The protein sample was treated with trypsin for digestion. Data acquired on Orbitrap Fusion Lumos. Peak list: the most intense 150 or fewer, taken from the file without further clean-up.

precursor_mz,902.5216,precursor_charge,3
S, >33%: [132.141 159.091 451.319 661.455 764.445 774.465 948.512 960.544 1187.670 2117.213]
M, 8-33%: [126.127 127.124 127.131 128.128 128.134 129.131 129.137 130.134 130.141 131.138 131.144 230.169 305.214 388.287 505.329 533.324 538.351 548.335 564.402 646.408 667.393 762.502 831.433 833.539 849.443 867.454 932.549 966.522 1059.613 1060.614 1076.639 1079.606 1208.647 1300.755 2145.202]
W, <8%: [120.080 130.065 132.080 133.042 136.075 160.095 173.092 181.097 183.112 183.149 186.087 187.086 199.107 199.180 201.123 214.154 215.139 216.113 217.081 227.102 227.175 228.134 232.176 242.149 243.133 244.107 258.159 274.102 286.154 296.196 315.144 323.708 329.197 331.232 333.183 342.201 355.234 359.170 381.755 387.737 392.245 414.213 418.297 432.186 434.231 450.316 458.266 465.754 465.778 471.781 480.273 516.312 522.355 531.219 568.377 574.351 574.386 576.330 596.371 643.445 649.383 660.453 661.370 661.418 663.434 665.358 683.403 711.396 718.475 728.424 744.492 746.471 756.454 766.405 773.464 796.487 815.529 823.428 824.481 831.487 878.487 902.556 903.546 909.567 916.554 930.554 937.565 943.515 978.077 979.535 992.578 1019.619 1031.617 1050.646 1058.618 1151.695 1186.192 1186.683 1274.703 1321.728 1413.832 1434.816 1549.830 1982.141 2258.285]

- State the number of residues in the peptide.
  A total of 18 residues.

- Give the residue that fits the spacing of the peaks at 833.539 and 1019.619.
  Delta = 186.080; match: tryptophan (W) (residue mass 186.079).

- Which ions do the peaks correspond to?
  451.319 is y1 +K(+304.21), 564.402 is y2 +L, 661.455 is y3 +P, 331.232 is y3++, 762.502 is y4 +T, 381.755 is y4++, 833.539 is y5 +A, 1019.619 is y6 +W, 1076.639 is y7 +G, 418.297 is b1 +(+304.21)-L, 533.324 is b2 +D, 646.408 is b3 +L, 774.465 is b4 +Q, 960.544 is b5 +W, 1059.613 is b6 +V, 1187.670 is b7 +Q, 1300.755 is b8 +I, 1413.832 is b9 +L, 643.445 is y3-H2O, 744.492 is y4-H2O, 815.529 is y5-H2O, 1274.703 is y9-H2O, 756.454 is b4-H2O, 943.515 is b5-NH3, 505.329 is a2, 746.471 is a4, 932.549 is a5, 1031.617 is a6, 173.092 is internal AT, 181.097 is internal TP-H2O, 183.112 is internal LS-H2O, 199.107 is internal TP, 199.180 is internal IL-CO, 201.123 is internal LS, 214.154 is internal LQ-CO, 216.113 is internal GW-CO, 217.081 is internal SE, 227.175 is internal IL, 228.134 is internal VQ, 242.149 is internal LQ, 244.107 is internal GW, 258.159 is internal WV-CO, 274.102 is internal SEG, 286.154 is internal WV, 315.144 is internal QW, 355.234 is internal QIL, 359.170 is internal WAT, 414.213 is internal QWV, 159.091 is immonium W, 305.214 is cleaved tag, 126.127 is reporter, 127.124 is reporter, 127.131 is reporter, 128.128 is reporter, 128.134 is reporter, 129.131 is reporter, 129.137 is reporter, 130.134 is reporter, 130.141 is reporter, 131.138 is reporter, 131.144 is reporter, 132.141 is reporter, 160.095 is immonium W isotope, 1060.614 is b6 isotope

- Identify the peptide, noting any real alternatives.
    (+304.21)-LDLQWVQILSEGWATPLK(+304.21), near certain

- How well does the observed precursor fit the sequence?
  That is an error of -0.7 ppm, since the calculated m/z is 902.5222.

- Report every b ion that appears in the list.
  b1, b2, b3, b4, b5, b6, b7, b8 and b9.